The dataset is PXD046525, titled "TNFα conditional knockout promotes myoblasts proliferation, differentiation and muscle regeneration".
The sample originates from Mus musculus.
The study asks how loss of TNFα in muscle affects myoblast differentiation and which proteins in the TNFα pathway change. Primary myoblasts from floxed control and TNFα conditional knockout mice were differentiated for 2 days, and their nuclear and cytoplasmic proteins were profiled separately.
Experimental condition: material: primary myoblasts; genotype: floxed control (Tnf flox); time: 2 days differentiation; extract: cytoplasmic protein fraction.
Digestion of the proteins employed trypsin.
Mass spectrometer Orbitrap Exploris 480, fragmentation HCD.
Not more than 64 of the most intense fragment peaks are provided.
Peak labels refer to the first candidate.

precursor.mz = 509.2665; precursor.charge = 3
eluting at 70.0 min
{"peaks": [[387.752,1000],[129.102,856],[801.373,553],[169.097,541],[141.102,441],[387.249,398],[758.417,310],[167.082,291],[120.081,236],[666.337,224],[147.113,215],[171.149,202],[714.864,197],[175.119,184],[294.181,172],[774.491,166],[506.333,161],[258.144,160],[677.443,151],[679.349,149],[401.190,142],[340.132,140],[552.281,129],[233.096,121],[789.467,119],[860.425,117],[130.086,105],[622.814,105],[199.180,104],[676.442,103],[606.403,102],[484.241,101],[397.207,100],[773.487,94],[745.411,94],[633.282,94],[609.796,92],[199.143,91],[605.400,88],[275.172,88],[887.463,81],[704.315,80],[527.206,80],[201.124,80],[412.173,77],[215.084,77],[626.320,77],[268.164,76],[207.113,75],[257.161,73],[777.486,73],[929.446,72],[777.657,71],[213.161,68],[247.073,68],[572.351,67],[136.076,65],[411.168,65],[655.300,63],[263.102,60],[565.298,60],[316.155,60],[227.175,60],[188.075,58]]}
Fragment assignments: 147.113 -> y1+ +K; 275.172 -> y2+ +Q; 633.282 -> y5+ +NED; 704.315 -> y6+ +A; 801.373 -> y7+ +P; 401.190 -> y7++; 565.298 -> y10++ +SLK; 622.814 -> y11++ +D; 679.349 -> y12++ +L; 714.864 -> y13++ +A; 169.097 -> b2+ +PA; 397.207 -> b4+ +LD; 484.241 -> b5+ +S; 626.320 -> b12++; 129.102 -> y1-H2O+; 130.086 -> y1-NH3+; 257.161 -> y2-H2O+; 258.144 -> y2-NH3+; 141.102 -> a2+; 527.206 -> internal-PANED
Call: PALDSLKPANEDQK
Posterior probability: 0.99
Calculated mass: 1524.7784 Da; Precursor error: -0.5 ppm; Matched intensity: 40%; Bond coverage: 10 of 13; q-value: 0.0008; Protein match: 60 kDa heat shock protein, mitochondrial (Hspd1, P63038); Residues: 449-462; Taxon: Mus musculus